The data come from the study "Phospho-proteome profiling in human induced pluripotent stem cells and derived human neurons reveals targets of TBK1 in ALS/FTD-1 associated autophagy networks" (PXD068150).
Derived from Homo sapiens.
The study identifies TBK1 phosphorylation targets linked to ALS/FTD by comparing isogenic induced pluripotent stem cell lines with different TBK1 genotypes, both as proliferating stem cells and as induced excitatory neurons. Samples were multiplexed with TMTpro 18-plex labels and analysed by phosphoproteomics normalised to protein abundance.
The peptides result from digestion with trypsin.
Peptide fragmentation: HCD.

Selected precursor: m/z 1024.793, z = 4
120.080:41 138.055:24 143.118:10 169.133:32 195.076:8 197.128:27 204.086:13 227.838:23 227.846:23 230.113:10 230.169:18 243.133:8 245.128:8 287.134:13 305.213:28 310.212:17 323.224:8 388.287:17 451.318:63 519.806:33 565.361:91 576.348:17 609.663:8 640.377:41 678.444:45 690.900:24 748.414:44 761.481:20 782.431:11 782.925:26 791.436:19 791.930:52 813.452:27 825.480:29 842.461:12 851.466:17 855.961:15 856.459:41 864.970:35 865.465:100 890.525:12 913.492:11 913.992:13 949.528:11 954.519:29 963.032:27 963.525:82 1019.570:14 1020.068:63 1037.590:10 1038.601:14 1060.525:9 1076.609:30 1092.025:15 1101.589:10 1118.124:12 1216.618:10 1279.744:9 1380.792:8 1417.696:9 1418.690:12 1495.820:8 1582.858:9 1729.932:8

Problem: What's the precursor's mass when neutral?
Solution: A neutral mass of 4095.143 Da follows from (m/z − 1.00728) × 4.

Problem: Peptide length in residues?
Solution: A total of 28 residues.

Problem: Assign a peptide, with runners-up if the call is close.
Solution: [TMTpro]-GK[TMTpro]EDLQTNSFPVLLTQGLESNDFEM[Oxidation]LNK[TMTpro], strong, 90%

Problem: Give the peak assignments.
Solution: 120.080 imm F; 169.133 int. PV-28; 197.128 int. PV; 230.113 int. QT; 243.133 int. LE; 245.128 int. FP; 287.134 int. TQG; 305.213 cleaved tag; 310.212 int. PVL; 451.318 y1; 519.806 b4^2+; 565.361 y2; 576.348 b5^2+; 640.377 b6^2+; 678.444 y3; 690.900 b7^2+; 761.481 y4-64; 782.431 b9-18^2+; 782.925 b9-17^2+; 791.436 b9^2+; 825.480 y4; 855.961 b10-18^2+; 856.459 b10-17^2+; 864.970 b10^2+; 890.525 y5-64; 913.492 b11^2+; 913.992 b11^2+ 13C; 954.519 y5; 963.032 b12^2+; 1019.570 b13^2+; 1037.590 y6-64; 1038.601 b4; 1101.589 y6; 1118.124 b15-17^2+; 1216.618 y7; 1279.744 b6; 1380.792 b7; 1417.696 y9; 1418.690 y9 13C